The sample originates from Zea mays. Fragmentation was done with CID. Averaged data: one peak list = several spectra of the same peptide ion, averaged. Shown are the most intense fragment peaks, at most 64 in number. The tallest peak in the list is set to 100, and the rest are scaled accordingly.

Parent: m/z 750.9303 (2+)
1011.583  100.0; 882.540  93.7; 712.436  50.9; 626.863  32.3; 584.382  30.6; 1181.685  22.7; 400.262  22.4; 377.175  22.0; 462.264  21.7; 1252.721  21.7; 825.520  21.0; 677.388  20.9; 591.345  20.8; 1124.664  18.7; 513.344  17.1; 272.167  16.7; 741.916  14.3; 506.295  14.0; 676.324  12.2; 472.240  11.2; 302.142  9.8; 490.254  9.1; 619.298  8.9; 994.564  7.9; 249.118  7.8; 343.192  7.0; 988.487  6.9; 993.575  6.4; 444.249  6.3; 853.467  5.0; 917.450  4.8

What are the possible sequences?
FTAGIEGLQAIKPR [0.99]

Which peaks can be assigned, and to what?
* 272.167 = y2
* 400.262 = y3
* 513.344 = y4
* 584.382 = y5
* 712.436 = y6
* 825.520 = y7
* 882.540 = y8
* 1011.583 = y9
* 506.295 = y9 2+
* 1124.664 = y10
* 1181.685 = y11
* 591.345 = y11 2+
* 1252.721 = y12
* 626.863 = y12 2+
* 677.388 = y13 2+
* 249.118 = b2
* 377.175 = b4
* 490.254 = b5
* 619.298 = b6
* 676.324 = b7
* 917.450 = b9
* 988.487 = b10
* 993.575 = y9-H2O
* 994.564 = y9-NH3
* 302.142 = b3-H2O
* 462.264 = a5
* 741.916 = precursor-H2O 2+
* 343.192 = internal TAGI

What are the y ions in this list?
y2, y3, y4, y5, y6, y7, y8, y9, y10, y11, y12 and y13.

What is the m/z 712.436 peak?
For m/z 712.436, the assignment is y6: the last 6 residues (QAIKPR), charge 1+.

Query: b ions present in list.
b2, b4, b5, b6, b7, b9 and b10.

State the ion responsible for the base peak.
The peak at m/z 1011.583 is y9: the last 9 residues (EGLQAIKPR), charge 1+.